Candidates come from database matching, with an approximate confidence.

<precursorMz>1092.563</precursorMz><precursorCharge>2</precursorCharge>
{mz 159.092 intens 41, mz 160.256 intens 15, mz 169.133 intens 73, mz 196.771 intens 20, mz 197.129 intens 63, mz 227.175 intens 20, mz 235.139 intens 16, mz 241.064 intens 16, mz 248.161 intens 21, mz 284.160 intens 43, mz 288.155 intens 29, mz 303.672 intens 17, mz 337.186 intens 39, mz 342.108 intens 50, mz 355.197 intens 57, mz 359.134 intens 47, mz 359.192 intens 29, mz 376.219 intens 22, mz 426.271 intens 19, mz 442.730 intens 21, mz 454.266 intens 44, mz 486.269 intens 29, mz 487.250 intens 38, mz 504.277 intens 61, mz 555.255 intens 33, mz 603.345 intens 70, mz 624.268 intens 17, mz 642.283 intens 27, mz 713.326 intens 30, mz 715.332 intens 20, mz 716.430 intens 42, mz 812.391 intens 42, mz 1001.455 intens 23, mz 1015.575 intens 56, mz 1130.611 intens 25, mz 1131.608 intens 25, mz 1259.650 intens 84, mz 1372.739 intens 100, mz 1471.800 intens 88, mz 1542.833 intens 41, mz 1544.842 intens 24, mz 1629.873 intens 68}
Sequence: WGDPVSAVLEDGELLVQQTK (almost certain)
Modified residues: none
Elemental formula: C97H154N24O33
Matched intensity: 80%
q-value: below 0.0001
Measured neutral mass: 2183.111 Da
Order taken from the database: W1-D3, P4-V5, G12-L14, T19-K20
Labelled peaks:
159.092 immonium W
169.133 int. PV-CO
197.129 int. PV
227.175 int. LL
248.161 y2
284.160 int. PVS
355.197 int. PVSA
359.134 b3
359.192 y3-NH3
376.219 y3
454.266 int. PVSAV
486.269 y4-H2O
487.250 y4-NH3
504.277 y4
555.255 b5
603.345 y5
642.283 b6
713.326 b7
716.430 y6
812.391 b8
1015.575 y9
1130.611 y10
1131.608 y10 M+1
1259.650 y11
1372.739 y12
1471.800 y13
1542.833 y14
1629.873 y15

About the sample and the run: Organism(s): Dicentrarchus labrax. The sample: material: liver; time: 85 days of feeding. Digestion of the proteins employed trypsin. These spectra were measured on Q Exactive.